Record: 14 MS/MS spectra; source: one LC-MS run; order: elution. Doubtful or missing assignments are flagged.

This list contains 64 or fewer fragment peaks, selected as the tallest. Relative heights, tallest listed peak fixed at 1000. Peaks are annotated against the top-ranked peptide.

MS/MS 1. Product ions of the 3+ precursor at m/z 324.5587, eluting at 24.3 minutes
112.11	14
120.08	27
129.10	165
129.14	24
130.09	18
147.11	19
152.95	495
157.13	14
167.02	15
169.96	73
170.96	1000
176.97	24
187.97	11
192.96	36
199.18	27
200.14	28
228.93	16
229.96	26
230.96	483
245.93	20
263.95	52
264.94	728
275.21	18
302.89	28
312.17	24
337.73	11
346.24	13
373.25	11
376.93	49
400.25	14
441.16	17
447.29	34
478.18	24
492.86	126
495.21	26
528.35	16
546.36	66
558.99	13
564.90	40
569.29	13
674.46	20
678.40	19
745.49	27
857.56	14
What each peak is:
129.10 y1-H2O
130.09 y1-NH3
147.11 y1
199.18 a2
275.21 y2
337.73 y6++
346.24 y3
373.25 y7++
447.29 y4
528.35 y5-H2O
546.36 y5
674.46 y6
745.49 y7
Top candidate: IIAKVTAKK (90%)
Modifications: none
Formula: C45H86N12O11
Intensity explained: 11%
Observed mass: 970.654 Da

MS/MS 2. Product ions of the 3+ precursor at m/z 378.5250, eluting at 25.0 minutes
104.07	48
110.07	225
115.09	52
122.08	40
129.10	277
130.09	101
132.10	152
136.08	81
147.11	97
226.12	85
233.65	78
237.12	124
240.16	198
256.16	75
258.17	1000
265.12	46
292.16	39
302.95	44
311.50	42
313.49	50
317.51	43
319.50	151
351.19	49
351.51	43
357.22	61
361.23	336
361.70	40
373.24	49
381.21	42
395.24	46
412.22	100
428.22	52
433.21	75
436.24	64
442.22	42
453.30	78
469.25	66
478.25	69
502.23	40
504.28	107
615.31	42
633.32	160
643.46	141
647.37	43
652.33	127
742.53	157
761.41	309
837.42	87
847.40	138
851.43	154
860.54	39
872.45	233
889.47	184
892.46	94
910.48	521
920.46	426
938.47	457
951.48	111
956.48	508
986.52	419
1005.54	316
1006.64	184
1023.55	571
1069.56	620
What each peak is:
132.10 y1
381.21 y6++
436.24 y7-H2O++
504.28 y4
615.31 y5-H2O
633.32 y5
761.41 y6
851.43 b7-CH4SO
872.45 y7-NH3
889.47 y7
938.47 b8-CH4SO
986.52 y8
Top candidate: M(ox)PQKERESI (99%)
Modifications: oxidation on M1
Formula: C46H80N14O17S
Intensity explained: 22%
Observed mass: 1132.553 Da

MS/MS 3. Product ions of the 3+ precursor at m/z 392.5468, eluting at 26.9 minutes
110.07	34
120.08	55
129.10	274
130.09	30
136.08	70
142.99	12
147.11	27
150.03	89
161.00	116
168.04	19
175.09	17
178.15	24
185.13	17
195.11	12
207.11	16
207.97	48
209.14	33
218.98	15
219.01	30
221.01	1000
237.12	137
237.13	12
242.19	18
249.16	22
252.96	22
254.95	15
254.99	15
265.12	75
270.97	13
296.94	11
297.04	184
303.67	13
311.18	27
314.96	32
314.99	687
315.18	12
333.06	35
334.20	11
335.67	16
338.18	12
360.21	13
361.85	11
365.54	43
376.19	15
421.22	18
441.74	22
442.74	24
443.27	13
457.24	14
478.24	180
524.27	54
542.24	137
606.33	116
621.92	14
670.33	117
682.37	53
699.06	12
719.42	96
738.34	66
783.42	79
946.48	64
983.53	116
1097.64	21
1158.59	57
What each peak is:
136.08 Y immonium
303.67 y5-CH4SO++
335.67 y5++
338.18 y2
376.19 b3-NH3
421.22 y3-CH4SO
478.24 y4-CH4SO
524.27 y8++
542.24 y4
606.33 y5-CH4SO
670.33 y5
719.42 y6-CH4SO
783.42 y6
946.48 y7
983.53 y8-CH4SO
Top candidate: KTYLKGM(ox)RY (90%)
Modifications: oxidation on M7
Formula: C53H86N14O14S
Intensity explained: 24%
Observed mass: 1174.619 Da

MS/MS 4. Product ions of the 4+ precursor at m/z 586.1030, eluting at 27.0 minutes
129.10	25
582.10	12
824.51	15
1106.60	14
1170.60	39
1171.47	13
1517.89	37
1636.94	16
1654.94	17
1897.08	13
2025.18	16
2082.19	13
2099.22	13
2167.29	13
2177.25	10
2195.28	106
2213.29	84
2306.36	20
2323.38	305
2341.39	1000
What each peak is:
129.10 y1-H2O
824.51 y7
1517.89 b12
1636.94 b13-H2O
1654.94 b13
1897.08 b15
2025.18 b16
2082.19 b17
2099.22 y17-NH3
2167.29 a18
2177.25 b18-H2O
2195.28 b18
2341.39 parent
Top candidate: PKFLRNMRFAKKHNKKGLK (90%)
Modifications: none
Formula: C107H181N35O22S
Intensity explained: 73%
Observed mass: 2340.383 Da

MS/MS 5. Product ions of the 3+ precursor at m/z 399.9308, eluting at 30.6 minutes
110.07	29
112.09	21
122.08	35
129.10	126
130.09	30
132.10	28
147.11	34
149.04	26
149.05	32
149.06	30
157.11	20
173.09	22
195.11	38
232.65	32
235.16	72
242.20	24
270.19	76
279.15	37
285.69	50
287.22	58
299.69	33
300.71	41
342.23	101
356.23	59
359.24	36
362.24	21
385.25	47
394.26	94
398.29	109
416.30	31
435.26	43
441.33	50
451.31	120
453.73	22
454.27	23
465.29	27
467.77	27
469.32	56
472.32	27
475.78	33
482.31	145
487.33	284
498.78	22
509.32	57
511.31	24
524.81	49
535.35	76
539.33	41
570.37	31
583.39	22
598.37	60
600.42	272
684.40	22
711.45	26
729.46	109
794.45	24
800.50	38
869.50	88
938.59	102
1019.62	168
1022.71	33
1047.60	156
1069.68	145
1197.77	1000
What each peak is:
112.09 R-NH3 immonium
129.10 y1-H2O
130.09 y1-NH3
147.11 y1
235.16 b4++
242.20 a2
270.19 b2
299.69 b5++
300.71 y5++
356.23 b6++
394.26 parent-NH3+++
398.29 b3
416.30 y3
441.33 a4
451.31 b4-H2O
469.32 b4
487.33 y4
570.37 a5
583.39 y5-NH3
598.37 b5
600.42 y5
711.45 b6
729.46 y6
800.50 y7
938.59 b8
1197.77 parent
Top candidate: RLKAELARLK (99%)
Modifications: none
Formula: C53H100N18O13
Intensity explained: 61%
Observed mass: 1196.771 Da

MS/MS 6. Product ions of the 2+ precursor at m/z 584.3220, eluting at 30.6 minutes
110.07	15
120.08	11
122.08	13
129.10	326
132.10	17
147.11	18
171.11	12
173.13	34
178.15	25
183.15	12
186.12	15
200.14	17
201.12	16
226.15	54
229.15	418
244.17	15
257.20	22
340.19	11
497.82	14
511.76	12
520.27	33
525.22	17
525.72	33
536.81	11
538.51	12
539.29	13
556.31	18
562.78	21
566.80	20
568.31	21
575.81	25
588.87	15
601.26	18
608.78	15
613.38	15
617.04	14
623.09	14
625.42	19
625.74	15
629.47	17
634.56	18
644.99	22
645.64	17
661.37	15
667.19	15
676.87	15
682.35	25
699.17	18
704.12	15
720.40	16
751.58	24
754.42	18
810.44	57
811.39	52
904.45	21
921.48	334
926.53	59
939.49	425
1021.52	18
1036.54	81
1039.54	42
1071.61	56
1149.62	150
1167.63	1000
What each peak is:
132.10 y1
226.15 b2
229.15 y2
340.19 y3-H2O
511.76 y9-NH3++
520.27 y9++
568.31 b5
682.35 b6
810.44 b7
811.39 y7-H2O
921.48 b8-H2O
939.49 b8
1021.52 y9-H2O
1036.54 b9
1039.54 y9
1167.63 parent
Top candidate: KPINDNKEPL (99%)
Modifications: none
Formula: C51H86N14O17
Intensity explained: 66%
Observed mass: 1166.629 Da

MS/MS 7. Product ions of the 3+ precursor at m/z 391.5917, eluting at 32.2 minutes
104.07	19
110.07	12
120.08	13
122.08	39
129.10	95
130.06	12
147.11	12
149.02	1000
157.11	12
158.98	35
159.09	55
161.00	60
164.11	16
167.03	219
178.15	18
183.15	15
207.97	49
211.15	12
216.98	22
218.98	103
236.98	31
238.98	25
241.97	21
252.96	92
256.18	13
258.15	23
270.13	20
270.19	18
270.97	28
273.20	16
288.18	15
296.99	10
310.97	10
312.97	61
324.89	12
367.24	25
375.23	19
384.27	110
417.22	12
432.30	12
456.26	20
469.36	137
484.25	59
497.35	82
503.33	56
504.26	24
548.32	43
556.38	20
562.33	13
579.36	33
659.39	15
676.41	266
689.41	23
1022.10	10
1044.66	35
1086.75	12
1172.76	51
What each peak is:
120.08 b2-NH3++
129.10 y1-H2O
147.11 y1
256.18 b2
367.24 b3-NH3
384.27 b3
432.30 b7++
469.36 a4
497.35 b4
562.33 y4-NH3
579.36 y4
659.39 y5-NH3
676.41 y5
1172.76 parent
Top candidate: RVKIPLRYK (99%)
Modifications: none
Formula: C55H97N17O11
Intensity explained: 27%
Observed mass: 1171.753 Da

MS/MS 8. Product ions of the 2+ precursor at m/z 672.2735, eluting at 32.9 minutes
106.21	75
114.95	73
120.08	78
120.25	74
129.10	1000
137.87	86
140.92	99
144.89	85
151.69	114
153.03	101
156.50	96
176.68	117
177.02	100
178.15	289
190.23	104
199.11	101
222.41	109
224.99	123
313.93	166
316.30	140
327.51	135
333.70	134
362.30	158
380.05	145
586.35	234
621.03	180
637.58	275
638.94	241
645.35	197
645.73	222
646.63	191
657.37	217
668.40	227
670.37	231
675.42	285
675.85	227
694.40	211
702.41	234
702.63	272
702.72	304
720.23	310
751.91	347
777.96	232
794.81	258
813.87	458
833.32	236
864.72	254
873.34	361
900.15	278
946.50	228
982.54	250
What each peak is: none
Top candidate: unassigned
Observed mass: 1342.532 Da

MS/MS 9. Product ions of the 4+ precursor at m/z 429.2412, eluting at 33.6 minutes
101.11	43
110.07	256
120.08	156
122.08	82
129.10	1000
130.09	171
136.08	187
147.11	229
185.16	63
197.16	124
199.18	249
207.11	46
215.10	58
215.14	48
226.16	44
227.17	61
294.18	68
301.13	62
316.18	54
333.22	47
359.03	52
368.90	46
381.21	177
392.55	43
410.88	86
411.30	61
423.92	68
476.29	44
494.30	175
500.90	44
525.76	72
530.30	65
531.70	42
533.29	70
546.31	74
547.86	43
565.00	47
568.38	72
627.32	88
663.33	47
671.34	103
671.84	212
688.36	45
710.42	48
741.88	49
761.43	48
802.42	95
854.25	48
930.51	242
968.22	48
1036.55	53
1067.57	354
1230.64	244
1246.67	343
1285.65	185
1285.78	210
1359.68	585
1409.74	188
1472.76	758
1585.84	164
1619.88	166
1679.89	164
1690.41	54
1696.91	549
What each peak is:
101.11 a1
110.07 H immonium
120.08 F immonium
129.10 y1-H2O
130.09 y1-NH3
136.08 Y immonium
147.11 y1
199.18 int LI-CO
227.17 int LI
294.18 y2
301.13 int YH
316.18 y5++
381.21 y3
410.88 y10+++
476.29 y4-H2O
494.30 y4
533.29 b9-H2O++
671.34 y11-H2O++
802.42 y7
930.51 y8
1067.57 y9
1230.64 y10
1359.68 y11
1472.76 y12
1585.84 y13
Top candidate: KLIEYHKNGHLSFK (99%)
Modifications: none
Formula: C80H124N22O20
Intensity explained: 60%
Observed mass: 1712.936 Da

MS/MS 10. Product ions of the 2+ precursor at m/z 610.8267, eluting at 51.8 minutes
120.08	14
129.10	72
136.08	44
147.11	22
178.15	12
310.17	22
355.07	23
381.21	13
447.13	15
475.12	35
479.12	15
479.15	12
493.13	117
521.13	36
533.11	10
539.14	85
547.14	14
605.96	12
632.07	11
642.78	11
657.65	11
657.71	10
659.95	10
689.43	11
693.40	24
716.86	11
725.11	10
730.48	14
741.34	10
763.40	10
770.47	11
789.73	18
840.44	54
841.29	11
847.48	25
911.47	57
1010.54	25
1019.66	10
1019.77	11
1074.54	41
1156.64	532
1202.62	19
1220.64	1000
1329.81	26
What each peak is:
129.10 y1-H2O
136.08 Y immonium
147.11 y1
310.17 y2
381.21 y3
693.40 b6
840.44 b7
847.48 b8-CH4SO
911.47 b8
1010.54 b9-CH4SO
1074.54 b9
1220.64 parent
Top candidate: (pyro)-QLRAQIM(ox)AYK (90%)
Modifications: cyclisation to pyroglutamate on the N-terminus and oxidation on M7
Formula: C54H89N15O15S
Intensity explained: 55%
Observed mass: 1219.639 Da

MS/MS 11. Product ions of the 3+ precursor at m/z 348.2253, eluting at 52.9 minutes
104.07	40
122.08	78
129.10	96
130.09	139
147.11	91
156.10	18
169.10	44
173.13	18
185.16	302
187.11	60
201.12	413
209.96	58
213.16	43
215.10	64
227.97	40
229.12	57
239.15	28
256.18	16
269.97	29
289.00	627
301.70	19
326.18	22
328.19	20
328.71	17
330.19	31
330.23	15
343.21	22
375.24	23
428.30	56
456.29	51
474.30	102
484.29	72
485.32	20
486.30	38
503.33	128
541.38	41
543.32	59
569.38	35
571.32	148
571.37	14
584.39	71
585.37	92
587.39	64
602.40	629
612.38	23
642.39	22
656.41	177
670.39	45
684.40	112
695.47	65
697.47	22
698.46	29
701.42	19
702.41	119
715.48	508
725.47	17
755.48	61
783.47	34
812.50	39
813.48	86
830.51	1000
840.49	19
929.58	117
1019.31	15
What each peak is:
129.10 y1-H2O
130.09 y1-NH3
147.11 y1
173.13 int SL-CO
185.16 a2
187.11 int VD-CO
201.12 int SL
213.16 b2
215.10 int VD
229.12 int DI
256.18 int VR
301.70 y5++
328.19 b3
343.21 int VRS
456.29 y8-H2O++
484.29 int DIVR
485.32 y4-H2O
486.30 y4-NH3
503.33 y4
584.39 y5-H2O
585.37 y5-NH3
602.40 y5
697.47 y6-H2O
698.46 y6-NH3
715.48 y6
755.48 a7
783.47 b7
812.50 y7-H2O
813.48 y7-NH3
830.51 y7
929.58 y8
Top candidate: LVDIVRSLK (99%)
Modifications: none
Formula: C47H87N13O13
Intensity explained: 66%
Observed mass: 1041.654 Da

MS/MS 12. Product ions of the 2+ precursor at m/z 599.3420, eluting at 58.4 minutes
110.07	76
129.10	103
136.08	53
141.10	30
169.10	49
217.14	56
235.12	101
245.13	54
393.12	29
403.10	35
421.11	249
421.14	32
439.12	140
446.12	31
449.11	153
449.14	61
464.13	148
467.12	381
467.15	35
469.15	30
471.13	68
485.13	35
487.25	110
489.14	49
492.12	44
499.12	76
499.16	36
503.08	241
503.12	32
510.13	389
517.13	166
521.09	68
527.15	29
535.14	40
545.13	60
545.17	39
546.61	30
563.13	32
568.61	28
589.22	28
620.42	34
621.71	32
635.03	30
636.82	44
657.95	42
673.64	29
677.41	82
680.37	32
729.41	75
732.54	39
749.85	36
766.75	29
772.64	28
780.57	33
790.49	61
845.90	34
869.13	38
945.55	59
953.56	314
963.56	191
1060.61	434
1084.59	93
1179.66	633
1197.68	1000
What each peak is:
129.10 y1-H2O
136.08 Y immonium
217.14 a2
245.13 b2
677.41 y5
790.49 y6
953.56 y7
1084.59 y8
1197.68 parent
Top candidate: LMYLFVRQK (90%)
Modifications: none
Formula: C57H92N14O12S
Intensity explained: 26%
Observed mass: 1196.669 Da

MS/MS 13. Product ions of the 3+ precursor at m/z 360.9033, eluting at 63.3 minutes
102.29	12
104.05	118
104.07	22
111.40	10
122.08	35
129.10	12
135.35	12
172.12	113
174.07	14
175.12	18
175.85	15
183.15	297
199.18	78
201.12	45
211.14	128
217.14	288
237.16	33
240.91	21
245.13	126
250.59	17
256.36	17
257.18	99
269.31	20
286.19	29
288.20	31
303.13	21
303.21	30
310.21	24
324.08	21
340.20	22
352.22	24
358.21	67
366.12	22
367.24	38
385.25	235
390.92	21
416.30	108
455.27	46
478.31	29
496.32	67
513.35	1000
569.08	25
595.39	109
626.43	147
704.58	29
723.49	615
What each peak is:
104.05 M immonium
129.10 y1-H2O
183.15 int LP-CO
211.14 int LP
217.14 a2
245.13 b2
257.18 y4++
286.19 y2-NH3
303.21 y2
340.20 b3-H2O
358.21 b3
367.24 int PLR
416.30 y3
455.27 b4
496.32 y4-NH3
513.35 y4
626.43 y5
723.49 y6
Top candidate: MILPLPLRK (99%)
Modifications: none
Formula: C51H93N13O10S
Intensity explained: 75%
Observed mass: 1079.688 Da

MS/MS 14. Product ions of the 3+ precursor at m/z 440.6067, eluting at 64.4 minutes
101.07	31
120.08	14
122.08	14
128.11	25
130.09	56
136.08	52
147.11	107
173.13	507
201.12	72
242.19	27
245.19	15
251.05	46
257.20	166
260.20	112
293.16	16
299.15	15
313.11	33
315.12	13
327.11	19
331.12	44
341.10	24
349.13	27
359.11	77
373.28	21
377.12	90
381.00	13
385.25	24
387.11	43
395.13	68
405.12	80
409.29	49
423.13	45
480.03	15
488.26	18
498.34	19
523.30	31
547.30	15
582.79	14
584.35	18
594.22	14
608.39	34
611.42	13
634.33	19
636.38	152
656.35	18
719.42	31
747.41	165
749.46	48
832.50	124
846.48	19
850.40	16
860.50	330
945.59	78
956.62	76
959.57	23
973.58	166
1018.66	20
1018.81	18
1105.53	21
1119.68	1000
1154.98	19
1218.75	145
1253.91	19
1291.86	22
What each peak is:
130.09 y1-NH3
136.08 Y immonium
147.11 y1
173.13 a2
201.12 b2
242.19 y2-H2O
260.20 y2
373.28 y3
547.30 int YNRL
634.33 b5
719.42 a6
747.41 b6
956.62 y8
1119.68 y9
1218.75 y10
Top candidate: TVYNRLSLLLK (99%)
Modifications: none
Formula: C61H106N16O16
Intensity explained: 52%
Observed mass: 1318.798 Da

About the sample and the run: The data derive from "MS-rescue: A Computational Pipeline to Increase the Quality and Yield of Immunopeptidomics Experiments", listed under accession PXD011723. Species sampled: Homo sapiens. Recorded for this sample: strain: Jurkat; material: cells; health: T-cell acute lymphoblastic leukemia; treatment: lysis with Triton X-100; dose: 0.113% (w/v); detergent concentration: high relative to critical micelle concentration; extract: HLA class I immunoprecipitation (W6/32); fraction: pooled even fractions. The peptides were not produced by a protease digestion step. The spectra were recorded on Orbitrap Fusion Lumos.